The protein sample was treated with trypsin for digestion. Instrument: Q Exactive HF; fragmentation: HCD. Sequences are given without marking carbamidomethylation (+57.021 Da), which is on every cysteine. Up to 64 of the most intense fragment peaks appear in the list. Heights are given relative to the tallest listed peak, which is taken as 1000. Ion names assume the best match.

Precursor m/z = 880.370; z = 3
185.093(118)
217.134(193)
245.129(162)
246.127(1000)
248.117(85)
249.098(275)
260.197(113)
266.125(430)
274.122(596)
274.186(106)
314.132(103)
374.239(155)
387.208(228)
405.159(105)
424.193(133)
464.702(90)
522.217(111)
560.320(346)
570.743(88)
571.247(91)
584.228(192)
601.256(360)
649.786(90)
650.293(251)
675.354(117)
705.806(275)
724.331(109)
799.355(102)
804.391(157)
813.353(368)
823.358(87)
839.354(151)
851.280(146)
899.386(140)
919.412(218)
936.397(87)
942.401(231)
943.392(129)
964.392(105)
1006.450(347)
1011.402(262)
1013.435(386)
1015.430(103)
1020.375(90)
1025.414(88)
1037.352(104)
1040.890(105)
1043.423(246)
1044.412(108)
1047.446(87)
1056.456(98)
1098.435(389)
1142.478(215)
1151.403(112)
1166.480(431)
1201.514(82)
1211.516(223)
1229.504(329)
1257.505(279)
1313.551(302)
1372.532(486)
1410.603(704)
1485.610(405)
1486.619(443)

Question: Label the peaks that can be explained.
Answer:
ion	m/z
b2-H2O	248.117
b2-NH3	249.098
y2	260.197
b2	266.125
y3	374.239
internal PFC	405.159
b4	424.193
b8²⁺	464.702
b9²⁺	522.217
y4	560.320
b5	584.228
y5	675.354
y11²⁺	705.806
y6	804.391
b7-H2O	823.358
y7	919.412
y15²⁺	964.392
y8	1006.450
a9	1015.430
b9-H2O	1025.414
b9	1043.423
y9	1166.480
a10	1201.514
b10	1229.504
y10	1313.551
y11	1410.603

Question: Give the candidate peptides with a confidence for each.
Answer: HQSACKESDWPFCSDEDWNIK (confident, 99%)
Further peaks fit a co-eluting peptide: CLLDDEAEYSCEVR, charge 2, m/z 879.87; its peaks: b2 274.122, y2 274.186, b3 387.208, y5 650.293, y6 813.353, y7 942.401, y8 1013.435, y9 1142.478, y10 1257.505, y11 1372.532, y12 1485.610